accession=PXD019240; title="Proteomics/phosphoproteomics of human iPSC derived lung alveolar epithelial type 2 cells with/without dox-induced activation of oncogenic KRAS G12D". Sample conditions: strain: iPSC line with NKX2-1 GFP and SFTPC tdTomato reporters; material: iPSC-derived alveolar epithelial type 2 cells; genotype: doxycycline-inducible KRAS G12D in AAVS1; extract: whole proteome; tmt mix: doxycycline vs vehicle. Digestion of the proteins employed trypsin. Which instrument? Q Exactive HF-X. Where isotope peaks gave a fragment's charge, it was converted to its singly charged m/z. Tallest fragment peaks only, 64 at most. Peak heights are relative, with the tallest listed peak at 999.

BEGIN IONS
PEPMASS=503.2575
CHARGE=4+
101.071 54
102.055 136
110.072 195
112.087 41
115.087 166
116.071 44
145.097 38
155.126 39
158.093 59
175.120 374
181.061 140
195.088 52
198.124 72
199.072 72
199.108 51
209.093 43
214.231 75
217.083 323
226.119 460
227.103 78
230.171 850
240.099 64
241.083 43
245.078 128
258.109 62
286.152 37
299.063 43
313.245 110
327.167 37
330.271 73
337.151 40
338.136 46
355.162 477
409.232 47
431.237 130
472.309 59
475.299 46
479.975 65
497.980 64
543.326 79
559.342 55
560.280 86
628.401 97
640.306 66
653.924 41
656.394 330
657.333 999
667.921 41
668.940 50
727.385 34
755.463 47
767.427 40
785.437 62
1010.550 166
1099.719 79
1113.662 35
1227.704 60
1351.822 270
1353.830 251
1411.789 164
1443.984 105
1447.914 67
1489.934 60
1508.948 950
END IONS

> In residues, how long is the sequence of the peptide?
15 amino acid residues.

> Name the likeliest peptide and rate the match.
DEPQEPSNK[TMT6plex]VPEQQR
ID confidence: near certain

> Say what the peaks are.
y1 at 175.120 | y3 at 431.237 | y4 at 560.280 | y5 at 657.333 | y7 at 1113.662 | y8 at 1227.704 | y10 at 1411.789 | b2 at 245.078 | y1-NH3 at 158.093 | y2-NH3 at 286.152 | y5-NH3 at 640.306 | a2 at 217.083 | EPQ-H2O internal at 337.151 | EPQ internal at 355.162 | SNK[TMT6plex] internal at 559.342 | PSNK[TMT6plex] internal at 656.394 | PSNK[TMT6plex]V internal at 755.463 | Imm-Q at 101.071 | Imm-E at 102.055 | Imm-R-NH3 at 112.087 | intact tag at 230.171

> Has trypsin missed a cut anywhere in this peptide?
1 missed: after K9.

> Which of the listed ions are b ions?
b2.

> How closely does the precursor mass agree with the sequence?
A theoretical m/z of 503.2577 puts the error at -0.4 ppm.